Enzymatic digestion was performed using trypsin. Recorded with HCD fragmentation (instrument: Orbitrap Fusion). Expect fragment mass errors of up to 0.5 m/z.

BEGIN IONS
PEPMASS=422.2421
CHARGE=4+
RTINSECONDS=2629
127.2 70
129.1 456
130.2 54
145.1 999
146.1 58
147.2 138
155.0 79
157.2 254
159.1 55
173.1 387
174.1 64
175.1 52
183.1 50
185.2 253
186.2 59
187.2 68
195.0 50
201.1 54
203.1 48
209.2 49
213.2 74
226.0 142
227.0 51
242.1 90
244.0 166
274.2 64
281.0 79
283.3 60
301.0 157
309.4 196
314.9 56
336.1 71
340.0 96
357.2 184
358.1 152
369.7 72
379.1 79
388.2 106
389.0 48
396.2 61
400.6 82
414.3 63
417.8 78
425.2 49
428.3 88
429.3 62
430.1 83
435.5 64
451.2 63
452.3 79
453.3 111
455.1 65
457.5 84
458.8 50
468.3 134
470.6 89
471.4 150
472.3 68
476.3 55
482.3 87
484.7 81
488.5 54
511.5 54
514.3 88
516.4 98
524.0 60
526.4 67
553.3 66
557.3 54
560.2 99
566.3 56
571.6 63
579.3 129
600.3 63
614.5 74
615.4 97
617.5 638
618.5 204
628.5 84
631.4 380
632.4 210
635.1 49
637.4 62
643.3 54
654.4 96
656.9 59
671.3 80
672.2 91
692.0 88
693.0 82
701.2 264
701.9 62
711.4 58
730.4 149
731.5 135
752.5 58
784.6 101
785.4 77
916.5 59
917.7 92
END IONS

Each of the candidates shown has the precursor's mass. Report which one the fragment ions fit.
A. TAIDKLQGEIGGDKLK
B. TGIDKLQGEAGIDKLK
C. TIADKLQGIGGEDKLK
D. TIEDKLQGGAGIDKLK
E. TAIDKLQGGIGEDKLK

Best fit: A

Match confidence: secure, 99%
Assignments: 145.1: a2+; 617.5: y6+; 129.1: y1-H2O+; 173.1: b2+; 701.2: y13++; 618.5: y6+ iso1; 309.4: y6++; 730.4: y7+; 147.2: y1+; 579.3: y11++; 388.2: y3+; 560.2: y5+; 430.1: y8++; 916.5: y9+; 458.8: y9++